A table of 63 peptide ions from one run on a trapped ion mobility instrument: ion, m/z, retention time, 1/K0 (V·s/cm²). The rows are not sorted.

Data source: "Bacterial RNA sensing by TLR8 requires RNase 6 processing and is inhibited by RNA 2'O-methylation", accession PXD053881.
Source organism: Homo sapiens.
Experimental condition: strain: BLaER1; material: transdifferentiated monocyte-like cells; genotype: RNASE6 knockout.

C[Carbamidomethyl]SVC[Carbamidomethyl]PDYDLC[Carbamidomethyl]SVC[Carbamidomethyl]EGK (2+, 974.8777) RT 48.8 min; 1/K0 = 1.103
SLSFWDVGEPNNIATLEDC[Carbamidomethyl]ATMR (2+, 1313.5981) RT 86.8 min; 1/K0 = 1.321
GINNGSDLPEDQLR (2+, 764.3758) RT 36.5 min; 1/K0 = 1.005
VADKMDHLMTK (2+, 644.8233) RT 12.8 min; 1/K0 = 0.949
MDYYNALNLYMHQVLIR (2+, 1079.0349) RT 87.5 min; 1/K0 = 1.285
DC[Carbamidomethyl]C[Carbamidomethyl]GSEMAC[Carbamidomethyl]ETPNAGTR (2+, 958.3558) RT 21.5 min; 1/K0 = 1.082
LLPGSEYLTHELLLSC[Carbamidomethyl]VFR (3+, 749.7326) RT 87.9 min; 1/K0 = 0.902
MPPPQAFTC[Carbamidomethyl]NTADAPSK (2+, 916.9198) RT 38.4 min; 1/K0 = 1.102
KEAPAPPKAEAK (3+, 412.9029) RT 2.8 min; 1/K0 = 0.744
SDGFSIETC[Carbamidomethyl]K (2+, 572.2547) RT 28.9 min; 1/K0 = 0.884
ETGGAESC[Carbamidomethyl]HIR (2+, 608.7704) RT 6.1 min; 1/K0 = 0.900
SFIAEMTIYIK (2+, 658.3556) RT 82.0 min; 1/K0 = 0.948
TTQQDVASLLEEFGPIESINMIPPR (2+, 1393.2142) RT 94.3 min; 1/K0 = 1.371
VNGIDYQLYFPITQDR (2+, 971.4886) RT 81.9 min; 1/K0 = 1.147
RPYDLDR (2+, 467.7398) RT 8.7 min; 1/K0 = 0.800
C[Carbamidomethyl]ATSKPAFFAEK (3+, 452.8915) RT 22.1 min; 1/K0 = 0.812
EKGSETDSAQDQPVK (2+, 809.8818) RT 6.3 min; 1/K0 = 0.986
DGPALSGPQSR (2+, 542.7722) RT 14.6 min; 1/K0 = 0.843
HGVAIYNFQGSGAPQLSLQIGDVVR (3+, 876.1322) RT 80.6 min; 1/K0 = 0.970
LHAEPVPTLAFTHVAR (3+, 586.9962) RT 50.5 min; 1/K0 = 0.921
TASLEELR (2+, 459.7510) RT 24.6 min; 1/K0 = 0.813
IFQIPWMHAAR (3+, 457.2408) RT 71.4 min; 1/K0 = 0.759
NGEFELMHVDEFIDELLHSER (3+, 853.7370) RT 93.0 min; 1/K0 = 1.066
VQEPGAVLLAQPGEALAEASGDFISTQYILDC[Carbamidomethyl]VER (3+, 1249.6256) RT 95.1 min; 1/K0 = 1.416
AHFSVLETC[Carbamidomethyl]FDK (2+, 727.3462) RT 50.8 min; 1/K0 = 0.987
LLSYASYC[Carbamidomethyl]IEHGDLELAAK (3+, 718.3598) RT 68.4 min; 1/K0 = 0.941
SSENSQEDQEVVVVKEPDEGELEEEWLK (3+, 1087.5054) RT 73.8 min; 1/K0 = 1.038
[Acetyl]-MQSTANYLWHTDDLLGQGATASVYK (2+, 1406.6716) RT 86.4 min; 1/K0 = 1.453
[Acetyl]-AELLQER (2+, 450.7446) RT 44.6 min; 1/K0 = 0.796
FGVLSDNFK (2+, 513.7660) RT 52.5 min; 1/K0 = 0.834
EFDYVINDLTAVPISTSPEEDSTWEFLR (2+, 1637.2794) RT 93.0 min; 1/K0 = 1.476
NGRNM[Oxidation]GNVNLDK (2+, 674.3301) RT 26.7 min; 1/K0 = 0.935
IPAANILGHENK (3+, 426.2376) RT 27.6 min; 1/K0 = 0.763
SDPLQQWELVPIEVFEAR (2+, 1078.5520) RT 94.8 min; 1/K0 = 1.190
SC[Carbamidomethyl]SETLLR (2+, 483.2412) RT 16.7 min; 1/K0 = 0.837
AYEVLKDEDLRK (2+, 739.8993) RT 23.2 min; 1/K0 = 1.017
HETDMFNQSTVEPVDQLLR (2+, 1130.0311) RT 72.6 min; 1/K0 = 1.210
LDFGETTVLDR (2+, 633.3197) RT 61.3 min; 1/K0 = 0.932
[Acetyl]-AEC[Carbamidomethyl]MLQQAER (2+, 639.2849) RT 31.2 min; 1/K0 = 0.914
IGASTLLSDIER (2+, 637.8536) RT 69.7 min; 1/K0 = 0.940
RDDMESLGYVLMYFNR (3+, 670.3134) RT 88.1 min; 1/K0 = 0.953
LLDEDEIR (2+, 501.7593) RT 32.1 min; 1/K0 = 0.846
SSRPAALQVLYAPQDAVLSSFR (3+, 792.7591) RT 82.5 min; 1/K0 = 0.916
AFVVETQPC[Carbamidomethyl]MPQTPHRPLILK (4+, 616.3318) RT 59.6 min; 1/K0 = 0.891
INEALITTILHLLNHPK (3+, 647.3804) RT 90.2 min; 1/K0 = 0.892
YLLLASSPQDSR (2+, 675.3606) RT 47.1 min; 1/K0 = 0.962
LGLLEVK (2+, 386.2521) RT 45.4 min; 1/K0 = 0.767
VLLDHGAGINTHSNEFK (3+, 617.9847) RT 32.2 min; 1/K0 = 0.902
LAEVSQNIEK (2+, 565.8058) RT 19.2 min; 1/K0 = 0.880
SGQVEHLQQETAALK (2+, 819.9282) RT 28.5 min; 1/K0 = 1.119
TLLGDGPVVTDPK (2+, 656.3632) RT 47.7 min; 1/K0 = 0.947
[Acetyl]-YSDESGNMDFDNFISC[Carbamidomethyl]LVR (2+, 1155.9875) RT 93.5 min; 1/K0 = 1.205
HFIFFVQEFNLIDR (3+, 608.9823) RT 87.6 min; 1/K0 = 0.894
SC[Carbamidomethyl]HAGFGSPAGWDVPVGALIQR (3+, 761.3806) RT 77.1 min; 1/K0 = 0.910
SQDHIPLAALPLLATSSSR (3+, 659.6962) RT 77.1 min; 1/K0 = 0.861
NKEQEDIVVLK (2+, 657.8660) RT 25.2 min; 1/K0 = 0.932
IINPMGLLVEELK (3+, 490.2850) RT 91.4 min; 1/K0 = 0.812
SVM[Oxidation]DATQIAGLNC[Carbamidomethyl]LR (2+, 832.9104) RT 59.9 min; 1/K0 = 1.044
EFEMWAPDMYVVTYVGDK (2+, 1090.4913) RT 88.7 min; 1/K0 = 1.218
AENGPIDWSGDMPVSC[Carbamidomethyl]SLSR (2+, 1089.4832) RT 72.4 min; 1/K0 = 1.178
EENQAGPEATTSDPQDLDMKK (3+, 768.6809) RT 25.9 min; 1/K0 = 0.894
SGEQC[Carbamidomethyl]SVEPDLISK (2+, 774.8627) RT 37.1 min; 1/K0 = 0.994
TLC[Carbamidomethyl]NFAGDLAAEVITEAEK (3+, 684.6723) RT 90.6 min; 1/K0 = 0.961